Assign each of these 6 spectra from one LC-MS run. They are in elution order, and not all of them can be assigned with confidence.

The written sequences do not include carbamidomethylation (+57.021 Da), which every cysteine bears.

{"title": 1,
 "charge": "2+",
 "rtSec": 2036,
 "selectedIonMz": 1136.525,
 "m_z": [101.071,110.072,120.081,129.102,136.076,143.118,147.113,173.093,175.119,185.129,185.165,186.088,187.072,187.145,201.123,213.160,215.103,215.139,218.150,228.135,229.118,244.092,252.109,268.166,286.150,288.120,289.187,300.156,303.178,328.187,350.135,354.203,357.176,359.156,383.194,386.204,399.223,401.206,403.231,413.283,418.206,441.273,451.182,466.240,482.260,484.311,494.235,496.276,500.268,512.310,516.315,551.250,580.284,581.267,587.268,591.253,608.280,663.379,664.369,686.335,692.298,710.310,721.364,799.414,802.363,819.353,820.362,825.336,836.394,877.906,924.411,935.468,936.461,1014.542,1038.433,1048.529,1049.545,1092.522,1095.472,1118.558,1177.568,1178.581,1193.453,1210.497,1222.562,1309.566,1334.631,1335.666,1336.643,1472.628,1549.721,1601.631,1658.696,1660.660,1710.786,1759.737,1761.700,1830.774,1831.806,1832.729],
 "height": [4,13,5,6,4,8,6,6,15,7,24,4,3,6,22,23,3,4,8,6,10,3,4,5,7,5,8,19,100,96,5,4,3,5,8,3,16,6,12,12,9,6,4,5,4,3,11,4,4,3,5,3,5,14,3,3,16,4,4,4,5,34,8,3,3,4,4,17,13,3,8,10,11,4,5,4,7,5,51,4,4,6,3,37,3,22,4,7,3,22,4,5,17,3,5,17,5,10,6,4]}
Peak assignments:
* 101.071 = immonium Q
* 136.076 = immonium Y
* 173.093 = internal AT
* 175.119 = y_1
* 185.129 = internal IA
* 185.165 = a_2
* 187.072 = internal GE
* 201.123 = internal DI-CO
* 213.160 = b_2
* 215.103 = internal VD
* 229.118 = internal DI
* 244.092 = internal DQ
* 286.150 = y_2-NH3
* 288.120 = internal TGE
* 300.156 = internal DIA
* 303.178 = y_2
* 328.187 = b_3
* 350.135 = internal GEY
* 359.156 = internal ATGE
* 399.223 = internal VDIA
* 401.206 = internal DIAT
* 418.206 = y_3
* 441.273 = b_4
* 451.182 = internal TGEY
* 484.311 = a_5
* 512.310 = b_5
* 581.267 = y_4
* 692.298 = y_5-H2O
* 710.310 = y_5
* 799.414 = b_8
* 825.336 = y_6
* 924.411 = y_7
* 1095.472 = y_9
* 1210.497 = y_10
* 1309.566 = y_11
* 1472.628 = y_12
* 1658.696 = y_14
* 1759.737 = y_15
* 1830.774 = y_16
Possible peptides: {"LVDIATGEYVDGNVDEYDQR at M+1": 0.99}

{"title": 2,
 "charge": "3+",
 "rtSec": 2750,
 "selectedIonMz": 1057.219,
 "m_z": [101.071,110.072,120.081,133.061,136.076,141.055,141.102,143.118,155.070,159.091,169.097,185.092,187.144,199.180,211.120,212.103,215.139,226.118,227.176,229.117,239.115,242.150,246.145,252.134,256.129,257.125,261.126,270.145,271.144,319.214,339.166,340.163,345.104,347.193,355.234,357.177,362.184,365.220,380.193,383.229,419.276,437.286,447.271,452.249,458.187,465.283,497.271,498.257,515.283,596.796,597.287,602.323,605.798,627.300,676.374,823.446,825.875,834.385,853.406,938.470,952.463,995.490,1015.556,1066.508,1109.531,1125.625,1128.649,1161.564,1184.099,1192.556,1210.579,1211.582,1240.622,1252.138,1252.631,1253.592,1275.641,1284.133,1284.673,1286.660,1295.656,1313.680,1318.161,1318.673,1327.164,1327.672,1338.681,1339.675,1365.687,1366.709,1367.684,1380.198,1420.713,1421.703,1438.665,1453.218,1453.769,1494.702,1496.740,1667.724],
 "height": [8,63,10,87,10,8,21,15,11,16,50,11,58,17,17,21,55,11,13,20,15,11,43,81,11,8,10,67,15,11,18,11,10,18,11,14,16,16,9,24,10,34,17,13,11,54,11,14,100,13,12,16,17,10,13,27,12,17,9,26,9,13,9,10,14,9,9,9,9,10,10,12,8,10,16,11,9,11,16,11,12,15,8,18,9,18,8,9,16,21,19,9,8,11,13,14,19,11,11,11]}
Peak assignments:
* 110.072 = immonium H
* 120.081 = immonium F
* 199.180 = a_2
* 227.176 = b_2
* 437.286 = a_4
* 447.271 = b_4-H2O
* 465.283 = b_4
* 596.796 = b_11-NH3++
* 602.323 = y_6
* 676.374 = b_6
* 823.446 = b_7
* 1192.556 = b_11-NH3
* 1275.641 = b_23-H2O++
* 1284.673 = b_23++
* 1295.656 = y_24-H2O++
* 1420.713 = b_13-NH3
* 1421.703 = y_26++
Possible peptides: {"IITHPNFNGNTLDNDIM(+15.99)LIKLSSPATLNS": 0.45}

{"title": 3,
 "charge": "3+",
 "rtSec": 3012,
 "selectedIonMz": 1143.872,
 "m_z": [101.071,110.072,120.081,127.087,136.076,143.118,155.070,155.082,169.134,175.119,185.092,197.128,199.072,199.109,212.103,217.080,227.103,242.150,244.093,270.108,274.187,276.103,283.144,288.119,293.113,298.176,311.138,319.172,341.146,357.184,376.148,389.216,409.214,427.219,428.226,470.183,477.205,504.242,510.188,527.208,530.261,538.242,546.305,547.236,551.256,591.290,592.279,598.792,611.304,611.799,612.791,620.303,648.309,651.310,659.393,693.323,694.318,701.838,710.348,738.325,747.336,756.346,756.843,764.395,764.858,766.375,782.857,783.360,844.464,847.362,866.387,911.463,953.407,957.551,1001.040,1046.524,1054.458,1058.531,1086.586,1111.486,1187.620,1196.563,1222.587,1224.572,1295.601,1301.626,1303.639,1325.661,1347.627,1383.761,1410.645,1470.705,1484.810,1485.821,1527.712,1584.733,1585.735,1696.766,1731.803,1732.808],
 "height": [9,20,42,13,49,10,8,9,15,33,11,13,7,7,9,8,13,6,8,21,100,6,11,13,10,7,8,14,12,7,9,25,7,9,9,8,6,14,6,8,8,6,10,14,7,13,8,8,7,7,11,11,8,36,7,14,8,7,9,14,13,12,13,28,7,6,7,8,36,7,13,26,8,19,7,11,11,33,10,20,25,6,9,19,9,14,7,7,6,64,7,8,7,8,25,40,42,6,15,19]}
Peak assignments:
* 101.071 = immonium Q
* 120.081 = immonium F
* 127.087 = internal GP-CO
* 136.076 = immonium Y
* 155.082 = internal GP
* 175.119 = y_1
* 199.072 = internal DT-H2O
* 199.109 = internal PE-CO
* 217.080 = internal DT
* 227.103 = internal PE
* 242.150 = internal GIA
* 244.093 = internal EN
* 270.108 = internal ADT-H2O
* 274.187 = y_2
* 276.103 = internal M(+15.99)Q
* 288.119 = internal ADT
* 341.146 = internal PEN
* 357.184 = b_3
* 389.216 = y_3
* 428.226 = b_4
* 504.242 = y_4
* 547.236 = b_10-H2O++
* 591.290 = b_5
* 612.791 = b_11++
* 648.309 = b_12++
* 651.310 = y_5
* 738.325 = b_6
* 747.336 = b_14-H2O++
* 756.346 = b_14++
* 756.843 = b_14++ iso1
* 764.395 = y_6
* 782.857 = b_15-H2O++
* 783.360 = b_15-H2O++ iso1
* 866.387 = b_7
* 911.463 = y_7
* 953.407 = b_8
* 1054.458 = b_9
* 1058.531 = y_8
* 1111.486 = b_10
* 1224.572 = b_11
* 1295.601 = b_12
* 1301.626 = y_10
* 1410.645 = b_13
* 1527.712 = y_12
* 1584.733 = y_13
* 1585.735 = y_13 iso1
* 1731.803 = y_14
* 1732.808 = y_14 iso1
Possible peptides: {"RAEAYM(+15.99)QSTGIADTALFGPENEFFIFDDVR at M+3": 0.99}

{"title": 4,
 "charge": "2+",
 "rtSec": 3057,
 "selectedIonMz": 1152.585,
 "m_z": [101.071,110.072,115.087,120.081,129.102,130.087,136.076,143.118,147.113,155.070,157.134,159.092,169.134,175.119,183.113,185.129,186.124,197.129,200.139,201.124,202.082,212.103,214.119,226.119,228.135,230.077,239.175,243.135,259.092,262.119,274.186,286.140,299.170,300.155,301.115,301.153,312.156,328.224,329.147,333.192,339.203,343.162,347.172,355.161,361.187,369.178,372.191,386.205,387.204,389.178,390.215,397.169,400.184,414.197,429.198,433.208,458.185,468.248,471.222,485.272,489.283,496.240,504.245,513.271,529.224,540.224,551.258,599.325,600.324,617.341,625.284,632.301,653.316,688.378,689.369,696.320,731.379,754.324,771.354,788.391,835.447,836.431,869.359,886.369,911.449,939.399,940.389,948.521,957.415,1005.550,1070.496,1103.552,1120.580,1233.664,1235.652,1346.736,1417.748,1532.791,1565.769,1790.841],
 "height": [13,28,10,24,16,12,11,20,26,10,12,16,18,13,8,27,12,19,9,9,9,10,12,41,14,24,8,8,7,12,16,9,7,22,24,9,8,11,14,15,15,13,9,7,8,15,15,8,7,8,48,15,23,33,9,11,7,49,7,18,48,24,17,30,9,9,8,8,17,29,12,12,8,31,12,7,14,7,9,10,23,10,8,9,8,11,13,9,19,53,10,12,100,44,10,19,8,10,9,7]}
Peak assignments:
* 101.071 = immonium Q
* 120.081 = immonium F
* 129.102 = y_1-H2O
* 130.087 = y_1-NH3
* 147.113 = y_1
* 157.134 = a_2
* 159.092 = immonium W
* 185.129 = b_2
* 186.124 = internal NV-CO
* 200.139 = internal QV-CO
* 202.082 = internal DN-CO
* 214.119 = internal NV
* 228.135 = internal QV
* 230.077 = internal DN
* 259.092 = internal EE
* 286.140 = internal IDG
* 299.170 = internal AQV
* 300.155 = b_3
* 301.115 = internal ADN
* 329.147 = internal DNV
* 333.192 = y_2
* 343.162 = internal NVE
* 347.172 = internal FAQ
* 386.205 = a_4
* 390.215 = y_3
* 397.169 = b_4-NH3
* 400.184 = internal ADNV
* 414.197 = b_4
* 429.198 = internal EDAL
* 433.208 = internal DGLF
* 485.272 = a_5
* 489.283 = y_4
* 496.240 = b_5-NH3
* 513.271 = b_5
* 617.341 = y_5
* 625.284 = b_6-NH3
* 688.378 = y_6
* 754.324 = b_7-NH3
* 771.354 = b_7
* 835.447 = y_7
* 869.359 = b_8-NH3
* 886.369 = b_8
* 939.399 = b_9-H2O
* 940.389 = b_9-NH3
* 948.521 = y_8
* 957.415 = b_9
* 1005.550 = y_9
* 1070.496 = b_10
* 1103.552 = y_10-NH3
* 1120.580 = y_10
* 1233.664 = y_11
* 1346.736 = y_12
Possible peptides: {"LADNVEEDALIDGLFAQVGWK at M+1": 0.99}

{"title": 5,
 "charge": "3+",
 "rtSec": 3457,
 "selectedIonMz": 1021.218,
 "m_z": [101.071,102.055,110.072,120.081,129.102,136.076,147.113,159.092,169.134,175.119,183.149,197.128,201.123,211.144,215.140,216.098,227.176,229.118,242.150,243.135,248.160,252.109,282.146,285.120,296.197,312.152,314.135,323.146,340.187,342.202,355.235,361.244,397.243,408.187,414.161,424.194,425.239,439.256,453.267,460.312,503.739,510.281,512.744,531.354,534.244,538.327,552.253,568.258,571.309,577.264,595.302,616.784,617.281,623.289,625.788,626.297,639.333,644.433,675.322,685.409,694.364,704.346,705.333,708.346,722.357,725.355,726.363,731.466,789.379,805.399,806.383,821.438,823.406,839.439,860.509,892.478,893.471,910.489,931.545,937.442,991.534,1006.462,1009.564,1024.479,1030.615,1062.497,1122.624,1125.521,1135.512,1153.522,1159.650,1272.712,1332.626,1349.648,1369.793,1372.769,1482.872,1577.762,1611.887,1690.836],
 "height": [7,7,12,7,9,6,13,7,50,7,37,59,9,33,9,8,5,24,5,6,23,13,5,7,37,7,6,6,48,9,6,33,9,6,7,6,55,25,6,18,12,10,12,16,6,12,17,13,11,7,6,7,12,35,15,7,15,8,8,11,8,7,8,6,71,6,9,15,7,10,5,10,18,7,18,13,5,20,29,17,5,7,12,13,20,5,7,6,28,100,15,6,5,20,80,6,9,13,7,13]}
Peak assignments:
* 101.071 = immonium Q
* 102.055 = immonium E
* 110.072 = immonium H
* 129.102 = y_1-H2O
* 147.113 = y_1
* 169.134 = internal PV-CO
* 183.149 = internal LP-CO
* 197.128 = internal PV
* 201.123 = internal VT
* 211.144 = internal LP
* 215.140 = internal LT
* 216.098 = internal TN
* 229.118 = internal VE
* 243.135 = internal EL
* 248.160 = y_2
* 252.109 = b_2
* 296.197 = internal PVV
* 312.152 = b_6++
* 314.135 = internal SEP
* 323.146 = b_3
* 340.187 = internal ELP
* 342.202 = internal VEL
* 361.244 = y_3
* 424.194 = b_4
* 425.239 = internal EPVV
* 439.256 = internal VELP
* 453.267 = internal ELPL
* 460.312 = y_4
* 503.739 = b_10-H2O++
* 512.744 = b_10++
* 531.354 = y_5
* 534.244 = b_5-H2O
* 538.327 = internal PVVEL
* 552.253 = b_5
* 568.258 = b_11-H2O++
* 577.264 = b_11++
* 616.784 = b_12-H2O++
* 617.281 = b_12-NH3++
* 623.289 = b_6
* 625.788 = b_12++
* 639.333 = internal PLEVAE
* 644.433 = y_6
* 675.322 = b_13++
* 694.364 = a_7
* 704.346 = b_7-H2O
* 705.333 = b_7-NH3
* 722.357 = b_7
* 731.466 = y_7
* 789.379 = b_15++
* 805.399 = b_8-H2O
* 806.383 = b_8-NH3
* 823.406 = b_8
* 860.509 = y_8
* 931.545 = y_9
* 937.442 = b_9
* 1006.462 = b_10-H2O
* 1024.479 = b_10
* 1030.615 = y_10
* 1125.521 = a_11
* 1135.512 = b_11-H2O
* 1153.522 = b_11
* 1159.650 = y_11
* 1332.626 = b_13-NH3
* 1349.648 = b_13
* 1369.793 = y_13
* 1482.872 = y_14
* 1577.762 = b_15
* 1690.836 = b_16
Possible peptides: {"HNATQAVTNSEPVVELPLEVAESLAVLTK at M+2": 0.99}

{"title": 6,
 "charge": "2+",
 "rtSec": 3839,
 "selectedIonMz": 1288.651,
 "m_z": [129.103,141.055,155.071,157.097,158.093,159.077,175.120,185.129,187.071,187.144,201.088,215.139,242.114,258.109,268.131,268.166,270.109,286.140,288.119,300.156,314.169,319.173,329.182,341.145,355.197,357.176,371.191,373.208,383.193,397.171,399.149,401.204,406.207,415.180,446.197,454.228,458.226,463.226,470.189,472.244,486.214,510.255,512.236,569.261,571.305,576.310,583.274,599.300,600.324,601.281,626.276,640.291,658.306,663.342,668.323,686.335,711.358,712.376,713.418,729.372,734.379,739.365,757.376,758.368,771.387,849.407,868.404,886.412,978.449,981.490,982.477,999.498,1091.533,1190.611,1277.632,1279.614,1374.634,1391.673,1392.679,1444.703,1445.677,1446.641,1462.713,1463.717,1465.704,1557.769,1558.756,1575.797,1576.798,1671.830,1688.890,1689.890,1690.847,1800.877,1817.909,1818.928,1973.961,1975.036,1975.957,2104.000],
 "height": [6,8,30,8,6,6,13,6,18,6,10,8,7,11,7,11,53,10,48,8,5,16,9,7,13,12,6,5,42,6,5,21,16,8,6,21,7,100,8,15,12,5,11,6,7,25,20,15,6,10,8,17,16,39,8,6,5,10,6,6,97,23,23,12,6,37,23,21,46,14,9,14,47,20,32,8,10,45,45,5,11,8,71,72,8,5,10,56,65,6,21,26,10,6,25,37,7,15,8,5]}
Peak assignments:
* 129.103 = internal GV-CO
* 157.097 = internal GV
* 158.093 = y_1-NH3
* 159.077 = a_2
* 175.120 = y_1
* 185.129 = internal IA
* 187.071 = b_2
* 187.144 = internal TI-CO
* 201.088 = internal AE
* 215.139 = internal TI
* 258.109 = internal AEG
* 268.131 = internal EGV-H2O
* 270.109 = b_3-H2O
* 286.140 = internal EGV
* 288.119 = b_3
* 314.169 = internal IAE
* 319.173 = y_3
* 329.182 = internal ASIG
* 357.176 = internal AEGV
* 371.191 = internal IAEG
* 373.208 = a_4
* 383.193 = b_4-H2O
* 401.204 = b_4
* 406.207 = y_4
* 415.180 = internal EGVE
* 446.197 = y_5-NH3
* 454.228 = b_5-H2O
* 463.226 = y_5
* 472.244 = b_5
* 576.310 = y_6
* 583.274 = b_6-H2O
* 601.281 = b_6
* 640.291 = b_7-H2O
* 658.306 = b_7
* 663.342 = y_7
* 734.379 = y_8
* 739.365 = b_8-H2O
* 757.376 = b_8
* 849.407 = y_9
* 868.404 = b_9-H2O
* 886.412 = b_9
* 978.449 = y_10
* 981.490 = b_10-H2O
* 999.498 = b_10
* 1091.533 = y_11
* 1190.611 = y_12
* 1277.632 = y_13
* 1391.673 = y_14
* 1392.679 = y_14 iso1
* 1444.703 = y_15-H2O
* 1445.677 = y_15-NH3
* 1462.713 = y_15
* 1463.717 = y_15 iso1
* 1575.797 = y_16
* 1576.798 = y_16 iso1
* 1688.890 = y_17
* 1689.890 = y_17 iso1
* 1817.909 = y_18
Possible peptides: {"DATIAEGVEILANSVIEDASIGSGSR at M+2": 0.99}

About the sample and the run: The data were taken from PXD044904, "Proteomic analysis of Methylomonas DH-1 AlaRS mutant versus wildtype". Sample organism: Methylomonas sp. Experimental condition: strain: DH-1; material: cells; medium: nitrate mineral salts medium with 20% methane. Peptides were generated by digestion with trypsin. The measurements used Q Exactive Plus as the mass spectrometer and HCD for fragmentation.